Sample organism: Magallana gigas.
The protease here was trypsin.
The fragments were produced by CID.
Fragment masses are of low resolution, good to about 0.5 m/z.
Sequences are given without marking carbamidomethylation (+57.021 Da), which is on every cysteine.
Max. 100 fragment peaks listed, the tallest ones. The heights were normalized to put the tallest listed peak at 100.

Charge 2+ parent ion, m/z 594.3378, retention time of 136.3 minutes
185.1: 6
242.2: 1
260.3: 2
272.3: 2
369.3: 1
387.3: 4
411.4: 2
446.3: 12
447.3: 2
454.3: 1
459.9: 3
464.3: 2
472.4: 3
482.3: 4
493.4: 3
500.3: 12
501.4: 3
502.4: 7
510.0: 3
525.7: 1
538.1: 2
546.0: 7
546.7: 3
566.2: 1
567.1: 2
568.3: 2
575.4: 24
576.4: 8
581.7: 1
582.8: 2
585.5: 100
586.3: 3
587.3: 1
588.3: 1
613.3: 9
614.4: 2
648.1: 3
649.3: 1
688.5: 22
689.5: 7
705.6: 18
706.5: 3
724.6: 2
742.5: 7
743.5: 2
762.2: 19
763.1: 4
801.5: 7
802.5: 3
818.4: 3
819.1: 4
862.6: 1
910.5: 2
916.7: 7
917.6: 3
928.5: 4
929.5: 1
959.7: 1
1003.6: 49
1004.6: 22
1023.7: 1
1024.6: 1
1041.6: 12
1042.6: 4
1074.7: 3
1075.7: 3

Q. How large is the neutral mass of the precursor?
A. It comes to 1186.661 Da, via (m/z − 1.00728) × 2.

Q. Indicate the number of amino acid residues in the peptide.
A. 10 residues in total.

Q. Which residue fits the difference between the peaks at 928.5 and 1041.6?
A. The gap amounts to 113.1; the matching residue is leucine or isoleucine (L/I) at residue mass 113.1.

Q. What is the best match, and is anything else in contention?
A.
#1 DRDLIIDSLK 95%

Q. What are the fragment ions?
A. 585.5 p-H2O^2 | 575.4 y5 | 688.5 y6 | 1041.6 b9 | 500.3 b4 | 613.3 b5 | 576.4 y5 isotope | 689.5 y6 isotope | 916.7 y8 | 801.5 y7 | 928.5 b8 | 1042.6 b9 isotope | 482.3 b4-H2O | 387.3 b3 | 501.4 b4 isotope | 472.4 a4 | 802.5 y7 isotope | 917.6 y8 isotope | 272.3 b2 | 614.4 b5 isotope | 260.3 y2 | 929.5 b8 isotope

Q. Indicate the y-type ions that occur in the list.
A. y2, y5, y6, y7 and y8.